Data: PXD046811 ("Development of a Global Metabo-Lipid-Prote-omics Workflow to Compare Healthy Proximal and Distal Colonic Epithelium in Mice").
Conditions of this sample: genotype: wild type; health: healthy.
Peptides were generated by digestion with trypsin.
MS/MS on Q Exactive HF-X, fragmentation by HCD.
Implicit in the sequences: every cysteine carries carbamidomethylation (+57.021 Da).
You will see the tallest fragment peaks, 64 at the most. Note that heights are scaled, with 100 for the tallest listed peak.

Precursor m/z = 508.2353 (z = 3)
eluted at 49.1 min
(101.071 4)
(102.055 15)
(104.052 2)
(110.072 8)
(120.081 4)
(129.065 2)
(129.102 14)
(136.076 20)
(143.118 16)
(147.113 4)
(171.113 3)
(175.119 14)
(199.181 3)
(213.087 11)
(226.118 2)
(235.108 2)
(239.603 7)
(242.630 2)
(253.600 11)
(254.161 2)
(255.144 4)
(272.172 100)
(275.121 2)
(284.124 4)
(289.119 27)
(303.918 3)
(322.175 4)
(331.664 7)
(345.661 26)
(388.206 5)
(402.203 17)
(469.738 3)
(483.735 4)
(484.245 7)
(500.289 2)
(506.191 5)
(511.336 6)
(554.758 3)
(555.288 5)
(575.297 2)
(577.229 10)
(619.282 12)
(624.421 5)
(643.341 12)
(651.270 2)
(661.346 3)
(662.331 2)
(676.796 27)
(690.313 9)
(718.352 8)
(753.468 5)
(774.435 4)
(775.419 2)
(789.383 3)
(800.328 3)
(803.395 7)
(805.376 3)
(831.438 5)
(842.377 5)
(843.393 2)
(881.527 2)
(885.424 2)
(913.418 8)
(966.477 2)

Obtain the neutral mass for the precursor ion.
With 1.00728 as the proton mass, (m/z − 1.00728) × 3 = 1521.684 Da.

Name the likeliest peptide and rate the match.
AVDERFPGCMQGR
Estimated probability: 99%

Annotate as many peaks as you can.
[(101.071, "Imm-Q"), (102.055, "Imm-E"), (104.052, "Imm-M"), (120.081, "Imm-F"), (143.118, "a2+"), (171.113, "b2+"), (175.119, "y1+"), (554.758, "y9++"), (619.282, "y10++"), (651.270, "y5+"), (676.796, "y11++"), (718.352, "b6+")]
Likely co-fragmented peptide: HACHALLYAPDPR [z=3] - y2+ 272.172, b4+ 506.191, y5+ 555.288, b5+ 577.229, b6+ 690.313, b7+ 803.395, y7+ 831.438